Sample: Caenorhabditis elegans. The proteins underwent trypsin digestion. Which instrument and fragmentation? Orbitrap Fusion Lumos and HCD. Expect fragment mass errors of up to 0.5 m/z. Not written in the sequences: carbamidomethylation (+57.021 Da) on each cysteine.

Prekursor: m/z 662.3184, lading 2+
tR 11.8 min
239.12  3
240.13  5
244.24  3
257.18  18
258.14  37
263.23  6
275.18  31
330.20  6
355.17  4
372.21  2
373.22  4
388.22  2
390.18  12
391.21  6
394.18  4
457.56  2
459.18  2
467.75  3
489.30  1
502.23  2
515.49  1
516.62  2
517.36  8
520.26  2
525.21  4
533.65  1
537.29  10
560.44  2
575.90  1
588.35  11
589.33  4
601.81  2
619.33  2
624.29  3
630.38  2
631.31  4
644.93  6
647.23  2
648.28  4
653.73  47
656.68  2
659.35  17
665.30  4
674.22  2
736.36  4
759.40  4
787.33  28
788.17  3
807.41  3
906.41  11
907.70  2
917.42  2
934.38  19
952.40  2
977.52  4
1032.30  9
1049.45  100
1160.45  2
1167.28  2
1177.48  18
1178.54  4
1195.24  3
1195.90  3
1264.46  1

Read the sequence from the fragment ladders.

The neutral mass of the precursor (m/z 662.3184, 2+) is 1322.622 Da.

Reading from the C-terminal end, the y series starts at water plus a proton (19.018):
y2 275.18: +256.16 = perhaps K/Q + K/Q
y3 390.18: +115.00 = D
y4 537.29: +147.11 = F
y5 665.30: +128.01 = K/Q
y6 736.36: +71.06 = A
y7 807.41: +71.05 = A
From the end of the y ladder to the whole peptide (MH+): 516.22 = an unread stretch

b series, read from the N-terminus, starting from a proton (1.007):
b2 244.24: +243.23 = a gap, perhaps D + K/Q, or E + N, or G + W, or R + S
b4 388.22: +143.98 = a gap, perhaps G + S
b5 517.36: +129.14 = E
b6 588.35: +70.99 = A
b7 659.35: +71.00 = A
b8 787.33: +127.98 = K/Q
b9 934.38: +147.05 = F
b10 1049.45: +115.07 = D
b11 1177.48: +128.03 = K/Q
Subtract the last b ion from the whole peptide (MH+, less water): 128.14 = K/Q

Reading, N- to C-terminus: <243.23><143.98>EAA(K/Q)FD(K/Q)(K/Q) (unresolved stretches are given as masses).

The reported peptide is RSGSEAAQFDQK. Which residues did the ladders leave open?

243.23 = RS (calculated 243.133)
143.98 = GS (calculated 144.053)
Total: 1322.621 Da calculated, 1322.622 Da from the precursor.

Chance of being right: 99%
Peak identities:
b_2: 244.24
y_2-H2O: 257.18
y_2-NH3: 258.14
y_2: 275.18
b_7(2+): 330.20
y_3-NH3: 373.22
b_4: 388.22
y_3: 390.18
b_8(2+): 394.18
b_9(2+): 467.75
b_5: 517.36
b_10(2+): 525.21
y_4: 537.29
b_6: 588.35
b_6 13C: 589.33
a_7: 631.31
y_5-NH3: 648.28
prec-H2O(2+): 653.73
b_7: 659.35
y_5: 665.30
y_6: 736.36
a_8: 759.40
b_8: 787.33
b_8 13C: 788.17
y_7: 807.41
a_9: 906.41
b_9-NH3: 917.42
b_9: 934.38
b_10-NH3: 1032.30
b_10: 1049.45
b_11: 1177.48
b_11 13C: 1178.54